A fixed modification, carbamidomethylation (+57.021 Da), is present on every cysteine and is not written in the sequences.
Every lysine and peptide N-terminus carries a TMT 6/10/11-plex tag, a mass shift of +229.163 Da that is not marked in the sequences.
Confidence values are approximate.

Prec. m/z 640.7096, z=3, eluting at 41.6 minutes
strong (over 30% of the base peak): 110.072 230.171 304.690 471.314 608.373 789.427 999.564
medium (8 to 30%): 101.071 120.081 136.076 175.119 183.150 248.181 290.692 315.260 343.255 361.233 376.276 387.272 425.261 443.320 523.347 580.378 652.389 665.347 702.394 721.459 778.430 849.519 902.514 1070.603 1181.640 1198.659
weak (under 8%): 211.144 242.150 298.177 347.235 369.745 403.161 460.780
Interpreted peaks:
175.12: y1
387.27: y3
702.39: y5
789.43: y6
902.51: y7
999.56: y8
1070.60: y9
1198.66: y10
343.26: b1
471.31: b2
608.37: b3
304.69: b3++
721.46: b4
361.23: b4++
849.52: b5
425.26: b5++
460.78: b6++
1181.64: y10-NH3
315.26: a1
443.32: a2
580.38: a3
183.15: PL-CO internal
211.14: PL internal
242.15: IQ internal
298.18: PLS internal
403.16: SWE internal
101.07: imm. Q
110.07: imm. H
230.17: intact tag
Interpretation: LQHIQAPLSWELVR as its M+1 isotope [good, 90%]
Modified residues: only the fixed ones; Formula: C86[13C]4H144N23[15N]O22; Calculated mass: 1918.0992 Da; Cleavages seen: 11 of 13; Precursor neutral mass: 1919.107 Da (M+1 peak); Order not shown by the fragments: W10-E11, L12-V13

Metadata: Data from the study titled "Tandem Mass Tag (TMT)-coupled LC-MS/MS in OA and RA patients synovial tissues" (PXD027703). Sample origin: Homo sapiens. Experimental condition: run type: fraction series; material: synovial tissue; mixed groups: rheumatoid arthritis pools and osteoarthritis pools; extract: high pH reversed-phase peptide fraction. Peptides were generated by digestion with trypsin. Acquisition: HCD on Q Exactive.